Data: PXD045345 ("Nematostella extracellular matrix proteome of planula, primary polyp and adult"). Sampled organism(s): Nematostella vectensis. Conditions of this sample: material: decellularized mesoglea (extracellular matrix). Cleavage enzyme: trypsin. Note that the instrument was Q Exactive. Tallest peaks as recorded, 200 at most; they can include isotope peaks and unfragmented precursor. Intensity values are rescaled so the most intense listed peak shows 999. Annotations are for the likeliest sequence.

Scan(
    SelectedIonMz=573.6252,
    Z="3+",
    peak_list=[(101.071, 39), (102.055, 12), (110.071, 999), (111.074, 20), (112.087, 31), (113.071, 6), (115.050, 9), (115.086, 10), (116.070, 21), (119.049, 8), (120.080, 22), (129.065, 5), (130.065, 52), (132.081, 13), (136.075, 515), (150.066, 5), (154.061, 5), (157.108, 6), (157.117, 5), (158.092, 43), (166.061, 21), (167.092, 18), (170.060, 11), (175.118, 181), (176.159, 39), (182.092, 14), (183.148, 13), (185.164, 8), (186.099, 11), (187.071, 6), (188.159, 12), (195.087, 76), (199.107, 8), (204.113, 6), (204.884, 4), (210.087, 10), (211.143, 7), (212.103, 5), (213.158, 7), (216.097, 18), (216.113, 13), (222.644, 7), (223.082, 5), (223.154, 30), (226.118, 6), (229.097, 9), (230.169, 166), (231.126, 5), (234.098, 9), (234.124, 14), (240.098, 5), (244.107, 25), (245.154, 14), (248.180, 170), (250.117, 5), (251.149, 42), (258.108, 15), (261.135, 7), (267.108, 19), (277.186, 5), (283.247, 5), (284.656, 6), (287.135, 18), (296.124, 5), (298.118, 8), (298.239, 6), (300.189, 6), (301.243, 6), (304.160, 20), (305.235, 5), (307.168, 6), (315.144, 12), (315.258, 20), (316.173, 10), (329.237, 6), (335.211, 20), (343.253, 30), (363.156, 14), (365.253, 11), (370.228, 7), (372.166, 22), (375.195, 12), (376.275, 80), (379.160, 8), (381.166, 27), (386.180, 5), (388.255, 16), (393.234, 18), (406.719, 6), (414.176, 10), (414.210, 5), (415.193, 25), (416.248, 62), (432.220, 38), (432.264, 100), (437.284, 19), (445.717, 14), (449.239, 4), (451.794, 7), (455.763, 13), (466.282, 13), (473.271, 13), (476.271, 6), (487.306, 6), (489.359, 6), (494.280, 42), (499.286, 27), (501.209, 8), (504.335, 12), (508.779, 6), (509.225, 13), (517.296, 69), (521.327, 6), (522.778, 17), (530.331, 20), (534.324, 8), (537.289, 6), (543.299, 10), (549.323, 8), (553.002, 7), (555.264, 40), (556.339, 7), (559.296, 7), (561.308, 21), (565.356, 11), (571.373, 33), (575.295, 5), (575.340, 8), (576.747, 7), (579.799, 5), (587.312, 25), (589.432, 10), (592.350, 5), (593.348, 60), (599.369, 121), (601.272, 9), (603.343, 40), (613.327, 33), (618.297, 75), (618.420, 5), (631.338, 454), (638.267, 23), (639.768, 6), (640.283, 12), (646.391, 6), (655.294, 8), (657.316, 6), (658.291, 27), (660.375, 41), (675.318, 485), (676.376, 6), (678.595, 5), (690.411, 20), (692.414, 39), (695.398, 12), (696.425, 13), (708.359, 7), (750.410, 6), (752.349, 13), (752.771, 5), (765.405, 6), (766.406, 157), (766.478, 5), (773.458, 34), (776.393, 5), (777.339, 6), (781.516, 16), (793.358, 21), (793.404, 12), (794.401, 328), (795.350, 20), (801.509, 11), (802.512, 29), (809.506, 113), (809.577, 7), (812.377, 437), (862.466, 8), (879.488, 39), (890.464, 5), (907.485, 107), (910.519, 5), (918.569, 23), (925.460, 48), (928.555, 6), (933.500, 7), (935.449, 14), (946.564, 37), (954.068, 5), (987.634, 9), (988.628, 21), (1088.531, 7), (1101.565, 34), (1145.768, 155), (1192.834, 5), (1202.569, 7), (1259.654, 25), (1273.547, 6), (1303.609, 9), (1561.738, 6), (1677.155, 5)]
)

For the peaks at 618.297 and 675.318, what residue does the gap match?
The gap equals 57.021 and corresponds to glycine (G), which has a residue mass of 57.021.

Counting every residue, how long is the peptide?
Number of residues: 11.

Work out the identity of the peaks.
y1	175.118
y2	304.160
y3	432.220
y4	618.297
y5	675.318
y6	812.377
y7	925.460
y8	1088.531
y9	1202.569
y10	1303.609
b1	416.248
b2	517.296
b3	631.338
b4	794.401
b5	907.485
b6^2	522.778
b7	1101.565
b9^2	708.359
y1-18	157.108
y1-17	158.092
y2-17	287.135
y3-18	414.210
y3-17	415.193
y4-17	601.272
y5-17	658.291
y6-17	795.350
b2-18	499.286
b3-18	613.327
b4-18	776.393
b5-17	890.464
a1	388.255
a3	603.343
a4	766.406
a5	879.488
internal-HG-28	167.092
internal-HG	195.087
internal-TN	216.097
internal-GW-28	216.113
internal-LH-28	223.154
internal-QE-18	240.098
internal-GW	244.107
internal-LH	251.149
internal-QE	258.108
internal-WQ	315.144
internal-GWQ	372.166
internal-TNY	379.160
internal-HGW	381.166
internal-GWQE	501.209
internal-HGWQ	509.225
immonium Q	101.071
immonium E	102.055
immonium H	110.071
immonium R-17	112.087
immonium Y	136.075
cleaved tag	230.169
immonium H iso1	111.074

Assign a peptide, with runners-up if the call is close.
[TMT6plex]-WTNYLHGWQER, firm, 99%

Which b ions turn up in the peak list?
b1, b2, b3, b4, b5, b6, b7 and b9.

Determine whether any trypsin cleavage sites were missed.
No missed sites.